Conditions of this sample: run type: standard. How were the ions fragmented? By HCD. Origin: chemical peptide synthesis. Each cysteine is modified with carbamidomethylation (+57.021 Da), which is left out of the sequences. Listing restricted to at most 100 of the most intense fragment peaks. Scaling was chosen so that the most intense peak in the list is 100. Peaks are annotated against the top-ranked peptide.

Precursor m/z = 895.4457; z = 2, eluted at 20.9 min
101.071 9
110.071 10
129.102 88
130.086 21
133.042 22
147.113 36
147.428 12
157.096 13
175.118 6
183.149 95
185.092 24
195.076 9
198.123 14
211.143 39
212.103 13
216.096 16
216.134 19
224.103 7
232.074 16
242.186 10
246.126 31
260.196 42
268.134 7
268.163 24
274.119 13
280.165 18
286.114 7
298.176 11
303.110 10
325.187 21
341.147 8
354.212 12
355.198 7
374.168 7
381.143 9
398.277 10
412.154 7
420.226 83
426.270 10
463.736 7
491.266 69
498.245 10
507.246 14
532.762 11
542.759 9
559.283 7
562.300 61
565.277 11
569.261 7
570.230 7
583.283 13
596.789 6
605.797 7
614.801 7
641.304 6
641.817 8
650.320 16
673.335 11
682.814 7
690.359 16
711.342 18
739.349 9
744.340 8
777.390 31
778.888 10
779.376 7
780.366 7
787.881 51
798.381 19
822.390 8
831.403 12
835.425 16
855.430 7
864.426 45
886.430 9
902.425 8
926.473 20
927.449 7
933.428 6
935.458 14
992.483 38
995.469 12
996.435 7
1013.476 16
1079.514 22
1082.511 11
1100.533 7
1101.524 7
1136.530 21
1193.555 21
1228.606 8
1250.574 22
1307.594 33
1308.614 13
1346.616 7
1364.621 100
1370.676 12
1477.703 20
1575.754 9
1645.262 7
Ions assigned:
101.071  Imm-Q
129.102  y_1-H2O
130.086  y_1-NH3
133.042  Imm-C(cam)
147.113  y_1
157.096  int(SP-CO)
183.149  int(PL-CO)
185.092  int(SP)
198.123  b_2-H2O
211.143  int(PL)
216.096  int(SQ)
216.134  b_2
232.074  int(AC)
242.186  y_2-H2O
246.126  int(CL-CO)
260.196  y_2
268.163  int(PLG)
274.119  int(CL)
280.165  int(SPL-H2O)
298.176  int(SPL)
303.110  int(AAC)
325.187  int(PLGG)
355.198  int(SPLG)
374.168  int(ASSQ)
398.277  a_4
420.226  y_3
426.270  b_4
463.736  b_12²⁺
491.266  y_4
498.245  b_13-H2O²⁺
507.246  b_13²⁺
562.300  y_5
605.797  b_15-H2O²⁺
614.801  b_15²⁺
641.304  b_16-H2O²⁺
650.320  b_16²⁺
673.335  y_6-NH3
682.814  y_16²⁺
690.359  y_6
739.349  y_17²⁺
777.390  y_7
778.888  y_18-H2O²⁺
779.376  y_18-NH3²⁺
787.881  y_18²⁺
822.390  b_19²⁺
831.403  y_19²⁺
855.430  b_11
864.426  y_8
886.430  parent-H2O²⁺
926.473  b_12
935.458  y_9
992.483  y_10
1079.514  y_11
1082.511  b_14-H2O
1100.533  b_14
1136.530  y_12
1193.555  y_13
1228.606  b_15
1250.574  y_14
1307.594  y_15
1346.616  y_16-H2O
1364.621  y_16
1370.676  b_17
1477.703  y_17
ID: KSPLGGGGGSGASSQAACLK
Estimated confidence: 99%
Close rivals: none
PTMs: only the fixed ones
Elemental formula: C72H124N24O27S
Backbone bonds with an ion: 19 of 19